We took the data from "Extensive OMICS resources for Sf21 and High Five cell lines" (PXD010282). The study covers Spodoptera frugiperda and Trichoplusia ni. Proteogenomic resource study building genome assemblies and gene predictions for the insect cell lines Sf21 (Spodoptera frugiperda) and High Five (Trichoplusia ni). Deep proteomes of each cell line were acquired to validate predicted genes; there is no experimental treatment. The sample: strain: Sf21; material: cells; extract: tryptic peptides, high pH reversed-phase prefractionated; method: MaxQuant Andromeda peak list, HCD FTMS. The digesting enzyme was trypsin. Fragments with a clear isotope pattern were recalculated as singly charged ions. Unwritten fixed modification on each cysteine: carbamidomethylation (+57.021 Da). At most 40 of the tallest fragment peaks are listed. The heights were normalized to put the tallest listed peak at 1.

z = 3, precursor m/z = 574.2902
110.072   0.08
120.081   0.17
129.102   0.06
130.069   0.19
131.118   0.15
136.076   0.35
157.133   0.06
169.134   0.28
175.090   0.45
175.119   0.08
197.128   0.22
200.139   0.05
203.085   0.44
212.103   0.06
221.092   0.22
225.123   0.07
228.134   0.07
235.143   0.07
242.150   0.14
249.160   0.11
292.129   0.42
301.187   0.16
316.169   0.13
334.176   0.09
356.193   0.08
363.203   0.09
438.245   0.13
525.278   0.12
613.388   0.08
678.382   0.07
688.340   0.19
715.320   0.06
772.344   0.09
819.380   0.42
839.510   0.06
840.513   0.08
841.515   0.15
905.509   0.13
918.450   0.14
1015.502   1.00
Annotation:
* 301.187 = y3
* 438.245 = y4
* 525.278 = y5
* 688.340 = y6
* 819.380 = y7
* 918.450 = y8
* 1015.502 = y9
* 203.085 = b2
* 316.169 = b3
* 129.102 = y1-H2O
* 175.090 = a2
* 169.134 = internal VP-CO
* 197.128 = internal VP
* 221.092 = internal YG
* 228.134 = internal GAV
* 292.129 = internal YGA
* 334.176 = internal LYG
* 715.320 = internal PVMYSH
* 110.072 = immonium H
* 136.076 = immonium Y
Candidate sequences:
* MALYGAVPVMYSHGPK 99%
Elemental formula: C79H121N19O20S2
Monoisotopic mass: 1719.8477 Da
Precursor mass error: +0.6 ppm
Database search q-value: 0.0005
Observed mass: 1719.849 Da
Stretches of unproven order: M1-A2, Y4-V7, G14-K16